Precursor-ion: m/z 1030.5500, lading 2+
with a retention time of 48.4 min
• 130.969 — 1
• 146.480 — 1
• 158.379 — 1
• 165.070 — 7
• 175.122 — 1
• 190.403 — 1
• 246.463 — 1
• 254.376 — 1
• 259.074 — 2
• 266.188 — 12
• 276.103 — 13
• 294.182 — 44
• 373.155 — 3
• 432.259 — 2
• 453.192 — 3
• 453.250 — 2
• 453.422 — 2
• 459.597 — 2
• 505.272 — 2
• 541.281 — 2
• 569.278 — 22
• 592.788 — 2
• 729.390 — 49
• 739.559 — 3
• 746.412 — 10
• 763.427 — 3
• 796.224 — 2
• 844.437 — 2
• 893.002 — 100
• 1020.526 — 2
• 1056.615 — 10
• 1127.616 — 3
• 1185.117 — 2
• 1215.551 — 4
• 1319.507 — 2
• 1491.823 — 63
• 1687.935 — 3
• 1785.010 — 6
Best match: M[Oxidation]QPPVPGPLGLLDPAEGLSR [high]
Mods: oxidation on M1; Calculated monoisotopic mass: 2059.0772 Da; Error: +4.0 ppm; Explained intensity: 82%; Cleavages seen: 7 of 19; Species: Homo sapiens; Observed mass: 2059.085 Da; Order taken from the database: M1-Q2, P4-V5, P6-L9, G10-D13, P14-E16, G17-S19
Fragment annotation:
- y1, 175.122
- b2-NH3, 259.074
- b2, 276.103
- internal-PPV, 294.182
- b3, 373.155
- y4, 432.259
- a5, 541.281
- b5, 569.278
- y7, 729.390
- y15++, 746.412
- y18++, 893.002
- y11, 1127.616
- y15, 1491.823
- y17, 1687.935
- y18, 1785.010

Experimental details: organism=Homo sapiens. Proteolysis was carried out with trypsin. Fragmentation was done with HCD.